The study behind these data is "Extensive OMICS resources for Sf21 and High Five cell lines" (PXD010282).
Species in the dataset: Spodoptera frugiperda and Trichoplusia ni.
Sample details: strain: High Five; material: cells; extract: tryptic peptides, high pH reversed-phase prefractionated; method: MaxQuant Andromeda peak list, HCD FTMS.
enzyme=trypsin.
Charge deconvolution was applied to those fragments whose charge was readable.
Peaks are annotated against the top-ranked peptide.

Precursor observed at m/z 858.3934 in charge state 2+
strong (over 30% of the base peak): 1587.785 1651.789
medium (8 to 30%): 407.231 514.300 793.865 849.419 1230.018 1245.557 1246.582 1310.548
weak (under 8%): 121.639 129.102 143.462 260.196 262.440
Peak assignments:
1245.557: b10-CH4SO
407.231: y3
514.300: b4
260.196: y2
129.102: y1-H2O
Peptide call: [+42.0106]-TTIRPFM[+15.9949]C[+57.0215]EDM[+15.9949]LK [90%]
Formula: C72H118N18O24S3
Error: -0.4 ppm
Matched intensity: 17%
Bonds covered: 3 of 12
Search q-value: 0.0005
Order not shown by the fragments: T1-R4, P5-D10, L12-K13